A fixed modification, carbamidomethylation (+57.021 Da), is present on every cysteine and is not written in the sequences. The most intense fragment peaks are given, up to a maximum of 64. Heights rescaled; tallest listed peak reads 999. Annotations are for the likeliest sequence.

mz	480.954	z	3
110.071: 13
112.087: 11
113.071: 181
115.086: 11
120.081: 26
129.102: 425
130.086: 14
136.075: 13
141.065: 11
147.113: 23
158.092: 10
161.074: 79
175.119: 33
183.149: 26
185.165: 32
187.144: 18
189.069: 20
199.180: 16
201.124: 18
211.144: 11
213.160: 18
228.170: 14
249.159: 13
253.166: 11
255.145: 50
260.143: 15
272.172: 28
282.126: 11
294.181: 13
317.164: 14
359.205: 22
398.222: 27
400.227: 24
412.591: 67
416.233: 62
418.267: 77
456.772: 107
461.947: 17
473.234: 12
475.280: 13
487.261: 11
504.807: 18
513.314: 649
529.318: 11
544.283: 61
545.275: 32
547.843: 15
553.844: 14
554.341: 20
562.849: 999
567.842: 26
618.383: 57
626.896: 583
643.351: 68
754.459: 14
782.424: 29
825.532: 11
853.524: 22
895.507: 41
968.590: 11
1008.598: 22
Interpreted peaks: imm(R-NH3) = 112.087, y1-NH3+ = 158.092, a2+ = 161.074, y1+ = 175.119, int VL-CO = 185.165, b2+ = 189.069, int VL = 213.160, int KV = 228.170, y2-NH3+ = 255.145, int MK = 260.143, y2+ = 272.172, b3+ = 317.164, y3+ = 359.205, b4-H2O+ = 398.222, y7++ = 400.227, b4+ = 416.233, y11+++ = 418.267, y8++ = 456.772, y12+++ = 461.947, p-NH3+++ = 475.280, y4+ = 487.261, y9++ = 513.314, b5+ = 529.318, y5+ = 544.283, y10-H2O++ = 553.844, y10++ = 562.849, y11-NH3++ = 618.383, y11++ = 626.896, y6+ = 643.351, y7-NH3+ = 782.424, y8-NH3+ = 895.507, y9-NH3+ = 1008.598
Likeliest peptide: GMKVLLRVGQSPR
Estimated probability: 0.99
Not ruled out: none close
Molecular formula: C62H113N21O16S
Intensity explained: 74%
Backbone bonds with an ion: 12 of 12
Species: Homo sapiens
Residues the ladder does not order: none

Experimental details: Organism(s): Homo sapiens. Digest: trypsin. Frag. method: HCD.